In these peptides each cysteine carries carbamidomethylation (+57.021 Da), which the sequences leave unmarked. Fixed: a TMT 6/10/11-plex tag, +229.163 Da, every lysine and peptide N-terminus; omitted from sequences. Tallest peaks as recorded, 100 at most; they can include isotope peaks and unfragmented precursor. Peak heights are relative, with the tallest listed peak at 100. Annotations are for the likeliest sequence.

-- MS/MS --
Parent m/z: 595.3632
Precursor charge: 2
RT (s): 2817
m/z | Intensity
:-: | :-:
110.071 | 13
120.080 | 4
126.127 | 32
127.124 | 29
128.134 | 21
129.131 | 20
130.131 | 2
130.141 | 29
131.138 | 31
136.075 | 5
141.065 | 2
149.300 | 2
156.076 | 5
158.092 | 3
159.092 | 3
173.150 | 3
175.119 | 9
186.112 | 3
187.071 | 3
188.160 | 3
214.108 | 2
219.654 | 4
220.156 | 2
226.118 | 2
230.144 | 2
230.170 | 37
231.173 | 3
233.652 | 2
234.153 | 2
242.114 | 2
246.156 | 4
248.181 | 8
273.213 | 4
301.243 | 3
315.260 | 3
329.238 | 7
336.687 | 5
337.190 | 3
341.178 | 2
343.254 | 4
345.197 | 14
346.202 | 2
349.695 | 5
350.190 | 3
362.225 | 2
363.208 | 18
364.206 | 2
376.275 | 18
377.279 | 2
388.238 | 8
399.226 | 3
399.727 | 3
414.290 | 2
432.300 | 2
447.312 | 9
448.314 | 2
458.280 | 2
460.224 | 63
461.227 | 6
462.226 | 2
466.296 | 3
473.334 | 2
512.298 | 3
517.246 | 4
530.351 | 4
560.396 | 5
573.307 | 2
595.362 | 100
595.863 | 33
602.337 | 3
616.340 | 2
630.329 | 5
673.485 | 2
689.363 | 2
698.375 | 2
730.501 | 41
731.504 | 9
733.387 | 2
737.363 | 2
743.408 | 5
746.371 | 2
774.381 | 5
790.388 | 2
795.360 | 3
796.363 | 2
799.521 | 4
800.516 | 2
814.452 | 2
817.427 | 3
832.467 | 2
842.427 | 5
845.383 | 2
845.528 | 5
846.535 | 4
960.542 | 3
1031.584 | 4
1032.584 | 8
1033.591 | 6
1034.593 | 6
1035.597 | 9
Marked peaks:
126.127 tag reporter
127.124 tag reporter
128.134 tag reporter
129.131 tag reporter
130.131 tag reporter
130.141 tag reporter
131.138 tag reporter
230.170 tag ion
231.173 tag ion isotope
345.197 b1
346.202 b1 isotope
376.275 y1
377.279 y1 isotope
399.226 int DGIL
447.312 y2
448.314 y2 isotope
460.224 b2
461.227 b2 isotope
462.226 b2 2nd isotope
517.246 b3
560.396 y3
595.362 prec^2+
595.863 prec^2+ isotope
602.337 a4
630.329 b4
673.485 y4
730.501 y5
731.504 y5 isotope
743.408 b5
814.452 b6
845.528 y6
846.535 y6 isotope
Proposed peptide: DDGILAK
P(correct): 98%
Elemental formula: C47[13C]8H94N10[15N]2O16; Bonds covered: 6 of 6; Residues the ladder does not order: none

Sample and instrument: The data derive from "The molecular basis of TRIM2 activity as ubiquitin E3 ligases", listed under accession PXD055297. Organisms in this study: Homo sapiens and Mus musculus. The sample: method: TMT isobaric labelling, high pH reversed-phase fractionation, nanoLC-MS/MS DDA; fraction: fraction 10. Proteins were subjected to digestion with trypsin. The fragments were produced by HCD.